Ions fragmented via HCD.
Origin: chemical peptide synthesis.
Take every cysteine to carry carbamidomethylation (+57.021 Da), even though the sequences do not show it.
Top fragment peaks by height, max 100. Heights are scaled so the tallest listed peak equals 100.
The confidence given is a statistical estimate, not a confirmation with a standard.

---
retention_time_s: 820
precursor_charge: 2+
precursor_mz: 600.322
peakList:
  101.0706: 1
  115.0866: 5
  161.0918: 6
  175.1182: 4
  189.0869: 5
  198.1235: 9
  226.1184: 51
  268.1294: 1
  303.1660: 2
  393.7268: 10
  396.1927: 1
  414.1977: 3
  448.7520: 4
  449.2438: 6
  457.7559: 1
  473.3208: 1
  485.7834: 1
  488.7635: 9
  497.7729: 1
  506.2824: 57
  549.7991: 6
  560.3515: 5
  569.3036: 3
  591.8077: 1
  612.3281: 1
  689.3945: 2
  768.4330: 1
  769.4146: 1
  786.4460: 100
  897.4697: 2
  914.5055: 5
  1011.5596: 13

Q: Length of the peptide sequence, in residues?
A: Its length is 11 residues.

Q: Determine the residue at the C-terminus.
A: R, arginine.

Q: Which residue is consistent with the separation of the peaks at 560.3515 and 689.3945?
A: The peaks are 129.0430 apart, matching glutamate (E) with residue mass 129.0426.

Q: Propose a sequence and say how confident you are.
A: TSPQPESGIKR (prob. 0.99)

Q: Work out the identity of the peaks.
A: y1 +R = 175.1182, y4 +GIK = 473.3208, y5 +S = 560.3515, y6 +E = 689.3945, y7 +P = 786.4460, y7^2 = 393.7268, y8 +Q = 914.5055, y8^2 = 457.7559, y9 +P = 1011.5596, y9^2 = 506.2824, y10^2 +S = 549.7991, b2 +TS = 189.0869, b4 +PQ = 414.1977, y7-H2O = 768.4330, y7-NH3 = 769.4146, y8-NH3 = 897.4697, y8-H2O^2 = 448.7520, y8-NH3^2 = 449.2438, y9-NH3^2 = 497.7729, b3-H2O = 268.1294, a2 = 161.0918, p-NH3^2 = 591.8077, int. PQ-CO = 198.1235, int. PQ = 226.1184, imm Q = 101.0706

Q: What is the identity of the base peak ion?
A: That's y7 at m/z 786.4460, in other words the last 7 residues (PESGIKR), charge 1+.

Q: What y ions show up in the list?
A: y1, y4, y5, y6, y7, y8, y9 and y10.

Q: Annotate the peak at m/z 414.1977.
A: Peak m/z 414.1977 -> b4: the first 4 residues (TSPQ), charge 1+.